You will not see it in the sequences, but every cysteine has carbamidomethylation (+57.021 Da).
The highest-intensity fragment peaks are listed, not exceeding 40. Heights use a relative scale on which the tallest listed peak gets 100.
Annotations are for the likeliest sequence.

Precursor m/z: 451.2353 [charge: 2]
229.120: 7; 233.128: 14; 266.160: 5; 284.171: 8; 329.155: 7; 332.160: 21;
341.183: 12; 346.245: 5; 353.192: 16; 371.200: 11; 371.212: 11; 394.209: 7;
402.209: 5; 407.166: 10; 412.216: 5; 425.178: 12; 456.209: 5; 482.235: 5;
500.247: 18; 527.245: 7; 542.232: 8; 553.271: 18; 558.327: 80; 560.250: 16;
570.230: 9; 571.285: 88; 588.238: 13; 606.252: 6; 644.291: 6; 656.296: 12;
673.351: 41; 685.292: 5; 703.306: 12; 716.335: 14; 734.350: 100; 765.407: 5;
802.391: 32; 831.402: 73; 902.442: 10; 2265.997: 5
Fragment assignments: 229.120 = b(2), 341.183 = internal PDK, 346.245 = y(3), 412.216 = internal PDKA, 456.209 = internal DPDK, 558.327 = y(5), 673.351 = y(6), 802.391 = y(7)
ID: VEDPDKAK
Confidence: very strong
Modified residues: none
Formula: C38H64N10O15
Theoretical neutral mass: 900.4553 Da
Mass error: +0.9 ppm
Explained intensity: 25%
Bond coverage: 4 of 7
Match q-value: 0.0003
Protein's organism: Caulobacter vibrioides
Order not fixed by the main ion series: P4-D5, K6-K8
Probable second peptide in the scan: APYAESHK (2+, m/z 451.72): 284.171 = y(2), 332.160 = b(3), 371.200 = y(3), 500.247 = y(4), 571.285 = y(5), 734.350 = y(6), 831.402 = y(7)

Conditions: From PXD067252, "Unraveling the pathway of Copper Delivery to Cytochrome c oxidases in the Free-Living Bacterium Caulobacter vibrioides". The sample derives from Caulobacter vibrioides NA1000. The sample: strain: NA1000; material: whole cells. Cleavage enzyme: trypsin. The spectra were recorded on timsTOF Pro.